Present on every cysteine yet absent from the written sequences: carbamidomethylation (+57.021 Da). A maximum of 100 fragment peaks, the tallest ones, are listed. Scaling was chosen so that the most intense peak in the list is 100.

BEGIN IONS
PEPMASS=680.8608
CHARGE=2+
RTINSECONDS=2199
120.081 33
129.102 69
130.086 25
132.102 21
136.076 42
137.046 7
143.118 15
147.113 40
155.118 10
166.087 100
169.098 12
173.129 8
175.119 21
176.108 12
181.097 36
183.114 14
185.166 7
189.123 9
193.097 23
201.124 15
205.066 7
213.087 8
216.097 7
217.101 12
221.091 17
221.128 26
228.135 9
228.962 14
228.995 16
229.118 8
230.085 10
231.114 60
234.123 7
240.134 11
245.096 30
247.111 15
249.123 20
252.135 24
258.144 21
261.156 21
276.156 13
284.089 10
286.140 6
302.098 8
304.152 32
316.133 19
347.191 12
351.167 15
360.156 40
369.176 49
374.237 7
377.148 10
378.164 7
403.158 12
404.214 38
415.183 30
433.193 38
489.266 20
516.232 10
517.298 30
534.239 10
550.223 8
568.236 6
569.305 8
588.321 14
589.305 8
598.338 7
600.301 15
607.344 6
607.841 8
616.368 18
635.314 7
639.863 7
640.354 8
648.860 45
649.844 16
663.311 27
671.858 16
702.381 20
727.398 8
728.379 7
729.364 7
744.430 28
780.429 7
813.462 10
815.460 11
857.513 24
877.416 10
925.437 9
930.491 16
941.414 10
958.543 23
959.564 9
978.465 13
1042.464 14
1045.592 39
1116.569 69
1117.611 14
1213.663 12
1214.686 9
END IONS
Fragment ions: 129.102 -> y1-H2O; 648.860 -> precursor-CH4SO²⁺; 147.113 -> y1; 1045.592 -> y10; 404.214 -> y4; 181.097 -> b2-CH4SO; 245.096 -> b2; 517.298 -> y5; 744.430 -> y7; 130.086 -> y1-NH3; 857.513 -> y8; 252.135 -> b3-CH4SO; 258.144 -> y2-H2O; 316.133 -> b3; 616.368 -> y6; 671.858 -> precursor-H2O²⁺; 276.156 -> y2; 217.101 -> a2; 347.191 -> y3; 727.398 -> y7-NH3; 607.841 -> y12²⁺ iso1; 780.429 -> b8-CH4SO; 598.338 -> y12-H2O²⁺; 607.344 -> y12²⁺
Assignment: M(ox)PASTIQVLGAEK
Assignment confidence: confident
Formula: C58H101N15O20S
Monoisotopic mass: 1359.7068 Da
Error: +0.2 ppm
Explained intensity: 31%
Backbone bonds with an ion: 11 of 12
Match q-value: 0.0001
Measured neutral mass: 1359.707 Da

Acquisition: Sample conditions: organism: Metallosphaera javensis; material: whole cells; treatment: none (host monoculture). Cleavage enzyme: trypsin. Recorded with HCD fragmentation (instrument: Orbitrap Exploris 480).